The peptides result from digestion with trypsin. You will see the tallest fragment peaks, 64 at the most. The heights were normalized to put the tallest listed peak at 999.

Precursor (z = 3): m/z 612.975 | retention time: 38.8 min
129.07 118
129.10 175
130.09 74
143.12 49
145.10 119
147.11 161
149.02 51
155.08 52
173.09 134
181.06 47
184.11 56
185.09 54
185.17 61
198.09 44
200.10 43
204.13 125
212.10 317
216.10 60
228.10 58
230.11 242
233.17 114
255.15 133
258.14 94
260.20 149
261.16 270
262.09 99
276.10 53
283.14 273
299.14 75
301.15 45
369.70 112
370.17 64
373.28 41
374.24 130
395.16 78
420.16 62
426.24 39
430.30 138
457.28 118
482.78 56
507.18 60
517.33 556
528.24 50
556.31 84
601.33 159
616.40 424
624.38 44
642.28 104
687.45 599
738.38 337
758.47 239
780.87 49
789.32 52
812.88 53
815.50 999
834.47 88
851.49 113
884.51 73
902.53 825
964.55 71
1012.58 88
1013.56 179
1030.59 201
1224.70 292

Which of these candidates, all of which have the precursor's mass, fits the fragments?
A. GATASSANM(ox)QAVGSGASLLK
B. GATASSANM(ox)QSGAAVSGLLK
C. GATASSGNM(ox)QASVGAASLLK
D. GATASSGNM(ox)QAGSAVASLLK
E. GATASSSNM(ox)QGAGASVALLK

(B)
How many b and y ions match? 8 for A, 14 for B, 7 for C, 6 for D and 7 for E.

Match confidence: firm
Ion assignments:
y9 815.50
y10 902.53
y7 687.45
y5 517.33
y6 616.40
b3-18 212.10
b4-18 283.14
b3 230.11
y8 758.47
y11 1030.59
y11-17 1013.56
y1-18 129.10
y1 147.11
y2 260.20
y4 430.30
internal-AT 173.09
internal-AT-28 145.10
b2 129.07
b8-18 642.28
internal-NM(ox) 262.09
internal-AVS 258.14
y11-18 1012.58
y1-17 130.09
y10-18 884.51
b5-18 370.17
internal-SANM(ox) 420.16
internal-QS 216.10
internal-M(ox)Q 276.10
b9-18 789.32
internal-AT-18 155.08
b7-18 528.24
b4 301.15
internal-QS-18 198.09
internal-GAA 200.10
y3 373.28